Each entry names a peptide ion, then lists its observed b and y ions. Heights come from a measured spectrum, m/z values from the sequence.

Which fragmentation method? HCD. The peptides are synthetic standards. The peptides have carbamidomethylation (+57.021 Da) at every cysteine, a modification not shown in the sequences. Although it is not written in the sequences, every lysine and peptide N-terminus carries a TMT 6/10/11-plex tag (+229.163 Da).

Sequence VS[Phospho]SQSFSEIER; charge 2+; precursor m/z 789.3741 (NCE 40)
  175.119;10000 y1
  304.162;1000 y2
  329.239;3601 b1
  417.246;3201 y3
  546.288;800 y4
  633.320;1200 y5
  780.389;1500 y6
  867.421;1100 y7
  995.479;600 y8
  1082.511;1500 y9

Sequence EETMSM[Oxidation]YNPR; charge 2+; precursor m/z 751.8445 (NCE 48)
  175.119;6030 y1
  272.172;9116 y2
  359.213;8677 b1
  386.215;1765 y3
  488.255;9707 b2
  549.278;2793 y4
  589.303;10000 b3
  720.344;6030 b4
  807.376;6763 b5

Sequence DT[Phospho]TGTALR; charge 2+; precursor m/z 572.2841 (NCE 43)
  175.119;10000 y1
  288.203;500 y2
  345.197;3799 b1
  359.240;600 y3
  460.288;400 y4
  517.309;900 y5
  526.211;300 b2
  618.357;2100 y6
  684.280;200 b4